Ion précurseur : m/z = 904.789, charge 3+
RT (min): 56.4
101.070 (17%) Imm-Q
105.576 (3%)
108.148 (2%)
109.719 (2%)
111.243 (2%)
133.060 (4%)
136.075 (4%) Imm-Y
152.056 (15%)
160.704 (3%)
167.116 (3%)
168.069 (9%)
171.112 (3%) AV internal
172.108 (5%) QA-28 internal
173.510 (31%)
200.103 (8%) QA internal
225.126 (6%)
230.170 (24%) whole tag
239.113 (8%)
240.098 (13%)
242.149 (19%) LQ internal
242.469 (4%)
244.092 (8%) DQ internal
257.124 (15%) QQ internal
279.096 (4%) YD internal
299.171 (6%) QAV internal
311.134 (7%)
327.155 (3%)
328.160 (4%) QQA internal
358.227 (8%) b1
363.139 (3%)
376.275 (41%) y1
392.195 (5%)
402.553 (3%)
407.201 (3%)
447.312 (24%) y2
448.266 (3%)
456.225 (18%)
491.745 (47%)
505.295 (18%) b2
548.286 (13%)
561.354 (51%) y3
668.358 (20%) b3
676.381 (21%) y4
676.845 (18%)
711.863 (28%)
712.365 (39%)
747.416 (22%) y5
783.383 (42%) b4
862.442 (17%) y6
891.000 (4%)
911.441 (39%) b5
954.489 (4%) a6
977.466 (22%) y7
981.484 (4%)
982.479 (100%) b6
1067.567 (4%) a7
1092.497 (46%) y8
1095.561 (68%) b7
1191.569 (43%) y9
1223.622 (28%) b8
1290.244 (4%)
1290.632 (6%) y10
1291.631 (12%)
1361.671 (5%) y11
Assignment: [TMT6plex]-QFYDQALQQAVVDDDAN[Deamidated]NAK[TMT6plex] [almost certain, 99%]
Modified residues: a TMT 6/10/11-plex tag on the N-terminus, deamidation on N17 and a TMT 6/10/11-plex tag on K20 | Matched intensity: 70% | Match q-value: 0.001 | Neutral mass: 2711.345 Da | Residues whose order the peaks leave open: none

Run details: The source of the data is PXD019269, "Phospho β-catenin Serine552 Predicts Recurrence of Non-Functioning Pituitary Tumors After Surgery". Sample origin: Homo sapiens. The sample: material: pituitary tumour tissue; clinical group: non-functioning pituitary tumour; extract: TiO2 phosphopeptide enrichment; tmt channels: non-invasive/non-recurrent (126), invasive (127, 129), recurrent (130); fraction: bRPLC fraction 3. The proteins had been digested by trypsin. Instrument = LTQ Orbitrap; fragmentation = HCD.